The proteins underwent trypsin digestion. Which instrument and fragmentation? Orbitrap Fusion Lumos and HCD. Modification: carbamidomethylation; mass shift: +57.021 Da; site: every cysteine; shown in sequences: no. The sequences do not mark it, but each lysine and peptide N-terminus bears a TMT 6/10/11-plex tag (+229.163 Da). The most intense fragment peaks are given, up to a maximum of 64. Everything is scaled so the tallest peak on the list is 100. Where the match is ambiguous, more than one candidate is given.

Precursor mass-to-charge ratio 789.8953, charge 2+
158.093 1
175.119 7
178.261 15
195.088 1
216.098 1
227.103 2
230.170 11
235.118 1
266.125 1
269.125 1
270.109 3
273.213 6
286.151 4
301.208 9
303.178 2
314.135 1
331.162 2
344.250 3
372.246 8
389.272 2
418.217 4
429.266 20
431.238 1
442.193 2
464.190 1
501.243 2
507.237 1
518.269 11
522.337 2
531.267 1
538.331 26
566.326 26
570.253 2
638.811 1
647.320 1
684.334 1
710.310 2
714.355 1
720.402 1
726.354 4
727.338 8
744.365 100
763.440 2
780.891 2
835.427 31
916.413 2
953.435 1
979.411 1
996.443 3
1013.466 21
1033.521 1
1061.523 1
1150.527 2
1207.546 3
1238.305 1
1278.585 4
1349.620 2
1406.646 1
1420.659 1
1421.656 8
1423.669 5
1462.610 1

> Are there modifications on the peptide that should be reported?
Negative.

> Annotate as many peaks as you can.
175.119 is y1 +R, 303.178 is y2 +Q, 431.238 is y3 +Q, 518.269 is y4 +S, 744.365 is y6 +PE, 916.413 is y8 +GD, 1013.466 is y9 +P, 507.237 is y9^2, 1150.527 is y10 +H, 1207.546 is y11 +G, 1278.585 is y12 +A, 301.208 is b1 +A, 372.246 is b2 +A, 429.266 is b3 +G, 566.326 is b4 +H, 720.402 is b6 +PG, 835.427 is b7 +D, 418.217 is b7^2, 1061.523 is b9 +PE, 531.267 is b9^2, 638.811 is b11^2 +SQ, 158.093 is y1-NH3, 286.151 is y2-NH3, 501.243 is y4-NH3, 726.354 is y6-H2O, 727.338 is y6-NH3, 996.443 is y9-NH3, 273.213 is a1, 344.250 is a2, 538.331 is a4, 1033.521 is a9, 780.891 is p-H2O^2, 195.088 is int. GH, 216.098 is int. SQ, 227.103 is int. PE, 235.118 is int. HP, 266.125 is int. AGH, 270.109 is int. PGD, 314.135 is int. PES, 442.193 is int. PESQ, 570.253 is int. PESQQ, 230.170 is cleaved tag

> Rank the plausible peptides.
1. AAGHPGDPESQQR - secure

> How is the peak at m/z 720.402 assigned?
Identity of m/z 720.402: b6 - the first 6 residues (AAGHPG), charge 1+.

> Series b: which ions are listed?
b1, b2, b3, b4, b6, b7, b9 and b11.

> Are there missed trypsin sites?
None present.